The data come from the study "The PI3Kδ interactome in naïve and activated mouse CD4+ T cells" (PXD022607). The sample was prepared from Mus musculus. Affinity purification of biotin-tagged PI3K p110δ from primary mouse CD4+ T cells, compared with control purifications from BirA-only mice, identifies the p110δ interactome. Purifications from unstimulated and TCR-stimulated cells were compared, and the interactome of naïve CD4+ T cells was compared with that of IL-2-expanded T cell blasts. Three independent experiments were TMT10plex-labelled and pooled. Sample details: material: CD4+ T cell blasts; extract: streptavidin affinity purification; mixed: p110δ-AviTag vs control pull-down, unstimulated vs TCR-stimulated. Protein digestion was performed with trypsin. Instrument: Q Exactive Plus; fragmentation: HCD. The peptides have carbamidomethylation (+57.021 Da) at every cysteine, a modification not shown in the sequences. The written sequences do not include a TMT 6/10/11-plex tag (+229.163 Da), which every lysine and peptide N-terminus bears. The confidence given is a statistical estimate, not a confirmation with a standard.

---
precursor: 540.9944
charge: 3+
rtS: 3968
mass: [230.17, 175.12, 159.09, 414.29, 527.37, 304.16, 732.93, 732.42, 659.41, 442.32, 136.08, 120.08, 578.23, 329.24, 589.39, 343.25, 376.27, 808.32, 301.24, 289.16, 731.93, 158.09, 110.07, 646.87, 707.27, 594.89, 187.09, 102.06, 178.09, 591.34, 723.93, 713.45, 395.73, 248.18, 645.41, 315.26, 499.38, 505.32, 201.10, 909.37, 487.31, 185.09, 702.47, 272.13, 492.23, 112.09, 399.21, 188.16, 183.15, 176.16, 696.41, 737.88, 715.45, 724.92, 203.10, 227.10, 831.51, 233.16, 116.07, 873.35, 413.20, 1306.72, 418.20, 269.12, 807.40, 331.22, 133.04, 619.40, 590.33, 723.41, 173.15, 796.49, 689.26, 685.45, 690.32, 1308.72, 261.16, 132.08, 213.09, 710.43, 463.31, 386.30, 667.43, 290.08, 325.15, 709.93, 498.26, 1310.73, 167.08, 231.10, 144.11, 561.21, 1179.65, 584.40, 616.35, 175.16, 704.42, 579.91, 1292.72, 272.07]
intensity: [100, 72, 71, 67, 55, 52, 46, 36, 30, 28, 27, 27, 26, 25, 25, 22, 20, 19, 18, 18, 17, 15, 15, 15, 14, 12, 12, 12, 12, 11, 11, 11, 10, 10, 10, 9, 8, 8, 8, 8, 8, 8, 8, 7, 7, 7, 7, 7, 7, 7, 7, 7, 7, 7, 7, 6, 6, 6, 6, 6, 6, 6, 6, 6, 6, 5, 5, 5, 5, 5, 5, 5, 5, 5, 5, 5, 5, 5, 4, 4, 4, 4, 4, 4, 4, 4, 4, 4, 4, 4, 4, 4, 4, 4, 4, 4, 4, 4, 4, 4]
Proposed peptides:
#1 VLFLEKEER (confidence 99%)
Modified residues: only the fixed ones
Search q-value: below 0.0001
Protein's organism: Mus musculus
Assigned peaks: 102.06 (immonium E), 112.09 (immonium R-NH3), 120.08 (immonium F), 158.09 (y(1)-NH3), 175.12 (y(1)), 230.17 (intact tag), 301.24 (a(1)), 304.16 (y(2)), 329.24 (b(1)), 395.73 (y(4)++), 442.32 (b(2)), 589.39 (b(3)), 590.33 (y(7)++), 594.89 (b(6)++), 616.35 (EKE internal), 646.87 (y(8)++), 659.41 (b(7)++), 702.47 (b(4)), 723.93 (b(8)++), 831.51 (b(5)), 1179.65 (y(7))